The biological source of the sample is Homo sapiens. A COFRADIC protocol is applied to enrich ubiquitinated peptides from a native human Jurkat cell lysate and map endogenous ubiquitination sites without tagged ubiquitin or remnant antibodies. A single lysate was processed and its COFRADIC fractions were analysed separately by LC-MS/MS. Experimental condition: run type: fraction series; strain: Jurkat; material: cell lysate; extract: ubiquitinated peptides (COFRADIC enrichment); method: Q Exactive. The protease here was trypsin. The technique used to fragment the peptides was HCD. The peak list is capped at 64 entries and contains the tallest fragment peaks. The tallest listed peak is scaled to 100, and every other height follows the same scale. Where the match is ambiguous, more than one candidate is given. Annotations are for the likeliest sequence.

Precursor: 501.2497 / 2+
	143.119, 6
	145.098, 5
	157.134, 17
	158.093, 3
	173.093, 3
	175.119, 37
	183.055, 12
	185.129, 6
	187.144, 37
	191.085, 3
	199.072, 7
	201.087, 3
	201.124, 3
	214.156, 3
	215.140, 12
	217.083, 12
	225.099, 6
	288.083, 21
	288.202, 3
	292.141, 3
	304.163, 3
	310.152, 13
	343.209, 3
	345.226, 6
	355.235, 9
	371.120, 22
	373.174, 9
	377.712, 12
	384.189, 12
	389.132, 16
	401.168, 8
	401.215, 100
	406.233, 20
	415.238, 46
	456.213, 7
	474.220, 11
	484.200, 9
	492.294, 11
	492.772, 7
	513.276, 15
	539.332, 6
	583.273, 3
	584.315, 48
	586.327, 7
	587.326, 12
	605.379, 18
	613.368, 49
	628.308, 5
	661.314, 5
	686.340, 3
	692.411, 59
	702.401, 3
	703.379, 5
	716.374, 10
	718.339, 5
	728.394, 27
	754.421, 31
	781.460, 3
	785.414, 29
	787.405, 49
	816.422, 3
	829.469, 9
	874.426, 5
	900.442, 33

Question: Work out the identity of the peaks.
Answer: 158.093 -> y1-NH3, 175.119 -> y1, 199.072 -> b2-H2O, 217.083 -> b2, 288.083 -> internal N[Deamidated]GD, 304.163 -> y2, 371.120 -> b4-H2O, 384.189 -> y3-NH3, 389.132 -> b4, 401.168 -> internal N[Deamidated]GDI, 401.215 -> y3, 484.200 -> b5-H2O, 583.273 -> b6-H2O, 613.368 -> y5, 728.394 -> y6, 785.414 -> y7, 900.442 -> y8

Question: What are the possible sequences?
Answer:
1. TN[Deamidated]GDIVPER: 0.99

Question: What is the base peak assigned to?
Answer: m/z 401.215 is identified as y3, representing the last 3 residues (PER), charge 1+.